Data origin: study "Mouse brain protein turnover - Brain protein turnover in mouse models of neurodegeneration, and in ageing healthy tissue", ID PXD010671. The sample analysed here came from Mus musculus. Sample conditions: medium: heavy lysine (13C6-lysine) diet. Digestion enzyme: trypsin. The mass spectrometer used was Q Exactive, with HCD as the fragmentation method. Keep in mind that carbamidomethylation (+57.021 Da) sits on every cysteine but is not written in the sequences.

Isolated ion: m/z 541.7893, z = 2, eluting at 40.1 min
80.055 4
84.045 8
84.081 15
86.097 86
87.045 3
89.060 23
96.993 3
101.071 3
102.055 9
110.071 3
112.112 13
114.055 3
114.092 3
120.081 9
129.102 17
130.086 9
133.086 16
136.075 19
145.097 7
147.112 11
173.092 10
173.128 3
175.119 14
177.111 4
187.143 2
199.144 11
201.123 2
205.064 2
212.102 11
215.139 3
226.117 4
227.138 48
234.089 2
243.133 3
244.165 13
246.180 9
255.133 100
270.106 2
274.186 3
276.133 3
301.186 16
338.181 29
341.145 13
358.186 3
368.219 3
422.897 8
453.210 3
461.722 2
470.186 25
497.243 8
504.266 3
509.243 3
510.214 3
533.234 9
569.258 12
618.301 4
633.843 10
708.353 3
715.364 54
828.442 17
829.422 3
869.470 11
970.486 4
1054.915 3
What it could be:
  [Delta:H(2)C(2)]-IDLPNEEVK (80%)
  something else (20%)
Precursor neutral mass: 1081.564 Da
Peak identities:
immonium E-18 84.05
immonium K-17 84.08
immonium L/I 86.10
immonium E 102.06
a1 112.11
y1-18 129.10
y1-17 130.09
y1 147.11
PN internal 212.10
a2 227.14
y2 246.18
b2 255.13
PNE internal 341.15
y6^2 358.19
b3 368.22
PNEE internal 470.19
y4 504.27
PNEEV internal 569.26
y5 618.30
b6 708.35
y6 715.36
y7 828.44